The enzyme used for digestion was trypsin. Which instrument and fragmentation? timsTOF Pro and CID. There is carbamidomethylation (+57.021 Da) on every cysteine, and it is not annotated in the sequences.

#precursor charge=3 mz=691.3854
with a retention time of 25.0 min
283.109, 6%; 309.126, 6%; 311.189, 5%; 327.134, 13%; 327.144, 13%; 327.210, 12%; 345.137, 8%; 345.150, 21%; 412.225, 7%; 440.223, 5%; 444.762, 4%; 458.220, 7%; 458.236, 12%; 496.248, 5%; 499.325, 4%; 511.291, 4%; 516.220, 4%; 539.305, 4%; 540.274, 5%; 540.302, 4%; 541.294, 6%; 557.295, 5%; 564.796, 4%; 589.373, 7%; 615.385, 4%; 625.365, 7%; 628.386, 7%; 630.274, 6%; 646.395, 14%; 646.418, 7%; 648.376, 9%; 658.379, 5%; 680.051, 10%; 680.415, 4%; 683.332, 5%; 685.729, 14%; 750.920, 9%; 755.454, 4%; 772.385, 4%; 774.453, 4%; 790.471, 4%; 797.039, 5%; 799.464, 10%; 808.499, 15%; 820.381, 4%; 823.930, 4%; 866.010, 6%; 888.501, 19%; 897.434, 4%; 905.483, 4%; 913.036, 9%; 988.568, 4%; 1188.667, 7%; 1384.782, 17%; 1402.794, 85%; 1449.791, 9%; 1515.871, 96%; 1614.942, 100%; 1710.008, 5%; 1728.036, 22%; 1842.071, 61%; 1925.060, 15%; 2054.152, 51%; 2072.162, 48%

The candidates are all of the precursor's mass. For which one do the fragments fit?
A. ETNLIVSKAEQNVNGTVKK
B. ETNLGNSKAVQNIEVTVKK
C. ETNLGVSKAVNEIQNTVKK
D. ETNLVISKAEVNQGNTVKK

(D)
Looking at matched b and y ions, we get 7 for A, 6 for B, 7 for C and 12 for D.

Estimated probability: 99%
What each peak is: 589.373 y5; 646.395 y6; 774.453 y7; 888.501 y8; 444.762 y8²⁺; 658.379 y12²⁺; 1402.794 y13; 1515.871 y14; 1614.942 y15; 1728.036 y16; 1842.071 y17; 648.376 y18³⁺; 345.137 b3; 458.220 b4; 557.295 b5; 628.386 y6-H2O; 1384.782 y13-H2O; 799.464 y15-NH3²⁺; 1710.008 y16-H2O; 913.036 y17-NH3²⁺; 327.134 b3-H2O; 440.223 b4-H2O; 540.274 b5-NH3; 2072.162 prec